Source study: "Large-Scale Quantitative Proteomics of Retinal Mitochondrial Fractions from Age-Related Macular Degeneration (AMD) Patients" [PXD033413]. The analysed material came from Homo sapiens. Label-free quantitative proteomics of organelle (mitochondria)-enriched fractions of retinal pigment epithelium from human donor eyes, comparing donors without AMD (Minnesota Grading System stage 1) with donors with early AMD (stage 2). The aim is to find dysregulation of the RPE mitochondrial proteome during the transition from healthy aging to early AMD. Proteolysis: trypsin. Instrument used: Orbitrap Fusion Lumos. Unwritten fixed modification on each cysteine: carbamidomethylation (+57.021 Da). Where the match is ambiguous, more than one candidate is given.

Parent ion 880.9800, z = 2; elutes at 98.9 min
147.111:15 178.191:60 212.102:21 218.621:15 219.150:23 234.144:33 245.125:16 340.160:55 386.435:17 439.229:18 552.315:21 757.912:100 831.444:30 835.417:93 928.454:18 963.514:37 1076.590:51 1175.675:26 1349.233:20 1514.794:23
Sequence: VFPNQVLKPFLEDSK
Estimated confidence: very high
Modifications: none
Theoretical neutral mass: 1759.9509 Da
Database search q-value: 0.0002
Protein: Large ribosomal subunit protein uL10m (MRPL10, Q7Z7H8)
Position in protein: 125-139
Protein's organism: Homo sapiens
Observed mass: 1759.945 Da
Fragment annotation: y1 at 147.11 | y2 at 234.14 | y7 at 835.42 | y8 at 963.51 | y9 at 1076.59 | y10 at 1175.68 | y13 at 1514.79 | y13^2 at 757.91 | y14^2 at 831.44 | a2 at 219.15 | internal-PN at 212.10 | internal-FP at 245.13 | internal-PNQ at 340.16 | internal-PNQV at 439.23 | internal-PNQVL at 552.32